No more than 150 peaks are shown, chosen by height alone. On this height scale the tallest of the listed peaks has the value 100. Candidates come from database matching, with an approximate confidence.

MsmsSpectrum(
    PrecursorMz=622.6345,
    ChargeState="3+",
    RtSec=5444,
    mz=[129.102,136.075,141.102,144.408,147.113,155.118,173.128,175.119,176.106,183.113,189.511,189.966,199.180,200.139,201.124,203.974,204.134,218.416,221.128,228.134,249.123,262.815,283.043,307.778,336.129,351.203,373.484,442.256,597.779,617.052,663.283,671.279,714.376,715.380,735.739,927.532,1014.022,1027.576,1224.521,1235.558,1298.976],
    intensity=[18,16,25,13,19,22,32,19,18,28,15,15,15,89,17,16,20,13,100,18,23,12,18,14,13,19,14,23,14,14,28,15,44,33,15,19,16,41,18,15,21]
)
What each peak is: 147.113 = y1 | 204.134 = y2 | 351.203 = y3 | 176.106 = y3 2+ | 1224.521 = y10 | 663.283 = y11 2+ | 228.134 = b2 | 129.102 = y1-H2O | 200.139 = a2 | 136.075 = Y immonium
Leading candidate: NISLLTGEHYEEEFGK
Reliability: 0.90
Runners-up: none close
PTMs: none
Elemental formula: C83H124N20O29
Matched intensity: 27%
Backbone bonds with an ion: 6 of 15
Protein: glutathione transferase (gstt1b, A0A671UWT7)
Location: 32-47

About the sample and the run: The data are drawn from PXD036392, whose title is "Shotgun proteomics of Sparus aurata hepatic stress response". Material from Sparus aurata was analysed. Digested with trypsin. Spectra were acquired on Q Exactive.